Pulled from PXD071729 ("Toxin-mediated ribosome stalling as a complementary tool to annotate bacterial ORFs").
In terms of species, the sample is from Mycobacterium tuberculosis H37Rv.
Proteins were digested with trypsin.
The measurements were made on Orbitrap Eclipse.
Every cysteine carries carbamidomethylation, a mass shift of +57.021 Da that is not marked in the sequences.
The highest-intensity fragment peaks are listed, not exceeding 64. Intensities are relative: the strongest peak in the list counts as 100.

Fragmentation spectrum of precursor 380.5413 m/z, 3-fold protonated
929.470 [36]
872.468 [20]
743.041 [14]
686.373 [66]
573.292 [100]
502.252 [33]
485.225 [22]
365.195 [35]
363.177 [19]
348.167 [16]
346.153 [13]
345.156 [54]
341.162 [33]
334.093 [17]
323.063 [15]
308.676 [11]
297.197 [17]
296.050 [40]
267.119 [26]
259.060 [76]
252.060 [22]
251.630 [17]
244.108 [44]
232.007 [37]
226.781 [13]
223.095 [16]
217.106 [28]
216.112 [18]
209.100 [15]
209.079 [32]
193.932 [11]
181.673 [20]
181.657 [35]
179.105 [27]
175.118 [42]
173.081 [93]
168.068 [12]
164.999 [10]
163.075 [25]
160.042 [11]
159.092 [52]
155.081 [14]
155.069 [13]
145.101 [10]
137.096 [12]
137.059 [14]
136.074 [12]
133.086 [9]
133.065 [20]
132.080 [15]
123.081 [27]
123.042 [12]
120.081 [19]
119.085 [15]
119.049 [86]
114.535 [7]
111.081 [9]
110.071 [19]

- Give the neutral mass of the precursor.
  1138.602 Da; that is (m/z − 1.00728) times 3.

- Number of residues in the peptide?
  It has 9 residues.

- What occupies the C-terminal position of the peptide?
  Arginine, i.e. R.

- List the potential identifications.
  1) LPGWIAHW[+3.9949]R, probability 90%

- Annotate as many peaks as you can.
  imm H: 110.071
imm W: 159.092
y1: 175.118
y3++: 251.630
int(PGW): 341.162
y2-NH3: 348.167
y2: 365.195
y3-NH3: 485.225
y3: 502.252
y4: 573.292
y5: 686.373
y6: 872.468
y7: 929.470